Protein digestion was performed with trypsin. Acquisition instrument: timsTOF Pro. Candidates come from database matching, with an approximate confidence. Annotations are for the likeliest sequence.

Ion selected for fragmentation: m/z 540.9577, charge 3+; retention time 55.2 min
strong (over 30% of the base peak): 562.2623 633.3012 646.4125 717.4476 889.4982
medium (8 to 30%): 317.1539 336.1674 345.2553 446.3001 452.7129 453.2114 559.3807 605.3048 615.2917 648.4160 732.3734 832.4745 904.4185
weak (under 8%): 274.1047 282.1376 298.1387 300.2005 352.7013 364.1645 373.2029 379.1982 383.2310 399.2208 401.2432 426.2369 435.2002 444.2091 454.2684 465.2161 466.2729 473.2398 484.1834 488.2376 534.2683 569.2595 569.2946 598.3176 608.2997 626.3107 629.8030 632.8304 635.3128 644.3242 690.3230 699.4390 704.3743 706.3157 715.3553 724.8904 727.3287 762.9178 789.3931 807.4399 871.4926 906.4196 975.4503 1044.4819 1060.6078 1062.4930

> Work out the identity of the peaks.
345.2553 -> y3, 446.3001 -> y4, 559.3807 -> y5, 646.4125 -> y6, 717.4476 -> y7, 832.4745 -> y8, 889.4982 -> y9, 336.1674 -> b3, 562.2623 -> b5, 633.3012 -> b6, 317.1539 -> b6++, 732.3734 -> b7, 789.3931 -> b8, 904.4185 -> b9, 452.7129 -> b9++, 975.4503 -> b10, 488.2376 -> b10++, 1062.4930 -> b11, 699.4390 -> y7-H2O, 871.4926 -> y9-H2O, 615.2917 -> b6-H2O, 1044.4819 -> b11-H2O, 629.8030 -> b13-H2O++, 534.2683 -> a5, 605.3048 -> a6, 704.3743 -> a7, 274.1047 -> internal DAS, 298.1387 -> internal PEA, 364.1645 -> internal HPE, 401.2432 -> internal SLTV, 435.2002 -> internal HPEA, 569.2595 -> internal PEAVGD, 453.2114 -> b9++ 13C

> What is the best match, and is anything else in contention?
PTHPEAVGDASLTVVK (near certain, 99%)